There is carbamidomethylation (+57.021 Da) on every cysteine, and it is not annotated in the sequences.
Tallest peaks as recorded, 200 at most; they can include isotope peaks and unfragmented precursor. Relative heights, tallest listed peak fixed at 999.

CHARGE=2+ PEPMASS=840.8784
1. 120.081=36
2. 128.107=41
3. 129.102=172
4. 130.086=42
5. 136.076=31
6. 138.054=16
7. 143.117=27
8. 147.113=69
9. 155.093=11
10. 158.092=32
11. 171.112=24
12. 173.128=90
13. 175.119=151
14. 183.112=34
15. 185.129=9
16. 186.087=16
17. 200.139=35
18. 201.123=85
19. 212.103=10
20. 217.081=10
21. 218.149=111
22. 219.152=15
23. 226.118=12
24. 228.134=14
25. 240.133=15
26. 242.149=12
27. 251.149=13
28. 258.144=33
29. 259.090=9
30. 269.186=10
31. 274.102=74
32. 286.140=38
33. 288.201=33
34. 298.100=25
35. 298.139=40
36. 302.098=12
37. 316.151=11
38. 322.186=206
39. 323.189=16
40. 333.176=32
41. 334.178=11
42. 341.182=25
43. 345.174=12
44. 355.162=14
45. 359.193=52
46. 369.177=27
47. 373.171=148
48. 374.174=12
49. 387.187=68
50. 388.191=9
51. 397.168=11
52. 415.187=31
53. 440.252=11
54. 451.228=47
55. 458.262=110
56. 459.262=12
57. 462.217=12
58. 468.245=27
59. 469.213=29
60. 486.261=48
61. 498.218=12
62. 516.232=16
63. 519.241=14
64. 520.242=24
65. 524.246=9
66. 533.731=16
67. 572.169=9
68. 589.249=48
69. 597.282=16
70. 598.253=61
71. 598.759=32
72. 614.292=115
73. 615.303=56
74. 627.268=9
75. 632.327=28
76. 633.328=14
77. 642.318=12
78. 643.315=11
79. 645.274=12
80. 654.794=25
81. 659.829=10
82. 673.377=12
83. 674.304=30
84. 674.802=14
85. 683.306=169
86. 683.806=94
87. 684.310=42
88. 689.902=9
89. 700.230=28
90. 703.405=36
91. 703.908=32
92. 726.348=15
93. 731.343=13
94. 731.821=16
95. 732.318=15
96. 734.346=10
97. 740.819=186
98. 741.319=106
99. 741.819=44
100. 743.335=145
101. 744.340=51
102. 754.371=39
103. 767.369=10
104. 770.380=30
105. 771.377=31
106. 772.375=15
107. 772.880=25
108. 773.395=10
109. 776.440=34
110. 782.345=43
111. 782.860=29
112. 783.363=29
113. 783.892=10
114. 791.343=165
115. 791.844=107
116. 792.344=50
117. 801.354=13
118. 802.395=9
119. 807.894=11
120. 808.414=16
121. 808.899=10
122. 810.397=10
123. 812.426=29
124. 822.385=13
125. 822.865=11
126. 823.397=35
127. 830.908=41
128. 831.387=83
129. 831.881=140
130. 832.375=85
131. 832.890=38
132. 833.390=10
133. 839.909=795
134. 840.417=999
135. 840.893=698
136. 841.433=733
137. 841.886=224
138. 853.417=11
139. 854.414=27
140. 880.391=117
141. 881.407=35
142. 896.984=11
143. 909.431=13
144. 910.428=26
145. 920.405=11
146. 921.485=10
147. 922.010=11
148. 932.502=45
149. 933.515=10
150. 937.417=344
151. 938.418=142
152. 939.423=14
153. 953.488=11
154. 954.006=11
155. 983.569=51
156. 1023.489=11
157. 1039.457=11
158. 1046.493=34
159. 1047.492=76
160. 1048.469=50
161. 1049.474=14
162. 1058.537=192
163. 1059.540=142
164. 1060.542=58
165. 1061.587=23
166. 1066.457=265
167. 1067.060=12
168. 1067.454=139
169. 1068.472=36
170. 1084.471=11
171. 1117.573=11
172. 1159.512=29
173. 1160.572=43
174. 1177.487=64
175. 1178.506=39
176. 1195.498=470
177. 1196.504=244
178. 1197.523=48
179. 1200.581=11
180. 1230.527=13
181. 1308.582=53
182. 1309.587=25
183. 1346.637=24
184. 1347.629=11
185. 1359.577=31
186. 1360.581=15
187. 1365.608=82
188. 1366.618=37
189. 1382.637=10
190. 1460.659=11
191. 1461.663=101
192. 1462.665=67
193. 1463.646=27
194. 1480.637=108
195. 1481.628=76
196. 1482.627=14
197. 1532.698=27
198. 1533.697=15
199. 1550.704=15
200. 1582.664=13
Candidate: VTDGIEEGHEYEFR
Certainty: very strong, 99%
Theoretical neutral mass: 1679.7427 Da
Mass error: -0.3 ppm
Share of listed intensity explained: 41%
Residues whose order the peaks leave open: none
Fragment annotation:
| m/z | ion |
|---|---|
| 175.119 | y1+ |
| 322.186 | y2+ |
| 451.228 | y3+ |
| 614.292 | y4+ |
| 743.335 | y5+ |
| 880.391 | y6+ |
| 937.417 | y7+ |
| 469.213 | y7++ |
| 1066.457 | y8+ |
| 533.731 | y8++ |
| 1195.498 | y9+ |
| 598.253 | y9++ |
| 1308.582 | y10+ |
| 654.794 | y10++ |
| 1365.608 | y11+ |
| 683.306 | y11++ |
| 1480.637 | y12+ |
| 740.819 | y12++ |
| 791.343 | y13++ |
| 201.123 | b2+ |
| 316.151 | b3+ |
| 373.171 | b4+ |
| 615.303 | b6+ |
| 801.354 | b8+ |
| 1230.527 | b11+ |
| 1359.577 | b12+ |
| 158.092 | y1-NH3+ |
| 1177.487 | y9-H2O+ |
| 589.249 | y9-H2O++ |
| 674.304 | y11-H2O++ |
| 782.345 | y13-H2O++ |
| 183.112 | b2-H2O+ |
| 298.139 | b3-H2O+ |
| 355.162 | b4-H2O+ |
| 468.245 | b5-H2O+ |
| 597.282 | b6-H2O+ |
| 920.405 | b9-H2O+ |
| 173.128 | a2+ |
| 345.174 | a4+ |
| 143.117 | internal-GI-CO |
| 171.112 | internal-GI |
| 217.081 | internal-TD |
| 259.090 | internal-EE |
| 274.102 | internal-TDG |
| 286.140 | internal-DGI |
| 387.187 | internal-TDGI |
| 120.081 | Imm-F |
| 136.076 | Imm-Y |
| 323.189 | y2+ 13C |
| 374.174 | b4+ 13C |
| 388.191 | internal-TDGI 13C |
| 598.759 | y9++ 13C |
| 674.802 | y11-H2O++ 13C |
| 683.806 | y11++ 13C |
| 684.310 | y11++ 13C2 |
| 741.319 | y12++ 13C |
| 741.819 | y12++ 13C2 |
| 744.340 | y5+ 13C |
| 791.844 | y13++ 13C |
| 792.344 | y13++ 13C2 |
| 938.418 | y7+ 13C |
| 939.423 | y7+ 13C2 |
| 1067.454 | y8+ 13C |
| 1196.504 | y9+ 13C |
| 1309.587 | y10+ 13C |
| 1360.581 | b12+ 13C |
| 1366.618 | y11+ 13C |
Looks chimeric with: REEQVQFELGEDAK (2+), giving y1+ 147.113, y2+ 218.149, y3+ 333.176, y4+ 462.217, y5+ 519.241, y6+ 632.327, b5+ 642.318, b6+ 770.380, b8+ 1046.493, b12+ 1460.659

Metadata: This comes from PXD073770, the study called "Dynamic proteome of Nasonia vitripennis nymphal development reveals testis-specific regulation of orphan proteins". Biological source: Nasonia vitripennis. The enzyme used for digestion was trypsin. Instrument | Q Exactive HF.